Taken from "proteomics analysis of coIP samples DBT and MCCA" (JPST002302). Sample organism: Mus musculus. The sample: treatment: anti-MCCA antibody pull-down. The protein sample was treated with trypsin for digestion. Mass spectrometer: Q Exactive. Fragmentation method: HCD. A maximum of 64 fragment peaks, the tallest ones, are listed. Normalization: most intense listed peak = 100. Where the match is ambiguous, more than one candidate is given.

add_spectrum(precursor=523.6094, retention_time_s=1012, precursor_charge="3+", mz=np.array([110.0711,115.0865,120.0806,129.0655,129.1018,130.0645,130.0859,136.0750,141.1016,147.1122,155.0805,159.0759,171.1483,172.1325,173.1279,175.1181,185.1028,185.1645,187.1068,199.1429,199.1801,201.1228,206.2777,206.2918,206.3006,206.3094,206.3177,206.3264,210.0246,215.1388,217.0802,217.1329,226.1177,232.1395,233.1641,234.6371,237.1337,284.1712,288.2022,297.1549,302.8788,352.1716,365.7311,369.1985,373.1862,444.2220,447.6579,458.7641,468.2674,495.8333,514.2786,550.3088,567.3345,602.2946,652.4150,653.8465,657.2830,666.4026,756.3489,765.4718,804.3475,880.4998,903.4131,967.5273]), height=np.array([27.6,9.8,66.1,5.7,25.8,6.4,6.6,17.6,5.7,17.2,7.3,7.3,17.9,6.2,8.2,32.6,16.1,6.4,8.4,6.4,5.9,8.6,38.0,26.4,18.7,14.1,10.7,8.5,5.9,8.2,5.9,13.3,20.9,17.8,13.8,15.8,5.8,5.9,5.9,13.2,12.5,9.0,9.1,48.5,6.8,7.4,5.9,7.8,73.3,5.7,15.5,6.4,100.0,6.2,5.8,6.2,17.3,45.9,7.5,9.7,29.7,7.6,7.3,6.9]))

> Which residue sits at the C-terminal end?
Arginine, i.e. R.

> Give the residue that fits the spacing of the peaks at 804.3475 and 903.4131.
Gap: 99.0656 | Match: valine (V) | Residue mass: 99.0684

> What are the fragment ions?
567.3345 is y(5) | 468.2674 is y(4) | 120.0806 is F immonium | 369.1985 is y(3) | 666.4026 is y(6) | 175.1181 is y(1) | 804.3475 is b(8) | 110.0711 is H immonium | 226.1177 is int. PQ | 171.1483 is int. VV-CO | 232.1395 is y(2) | 185.1028 is y(3)++ | 234.6371 is y(4)++ | 217.1329 is a(2) | 297.1549 is int. PQA | 765.4718 is y(7) | 352.1716 is y(3)-NH3 | 880.4998 is y(8) | 444.2220 is b(4) | 159.0759 is int. AS | 903.4131 is b(9) | 967.5273 is y(9) | 373.1862 is b(3) | 550.3088 is y(5)-NH3 | 199.1429 is int. VV | 653.8465 is y(13)-H2O++ | 602.2946 is b(6) | 284.1712 is y(5)++ | 237.1337 is int. VH

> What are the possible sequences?
FPQASASDVVVVHGR
Est. probability: 0.99

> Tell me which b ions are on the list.
b3, b4, b6, b8 and b9.

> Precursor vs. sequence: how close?
The theoretical m/z is 523.6108, which gives an error of -2.7 ppm.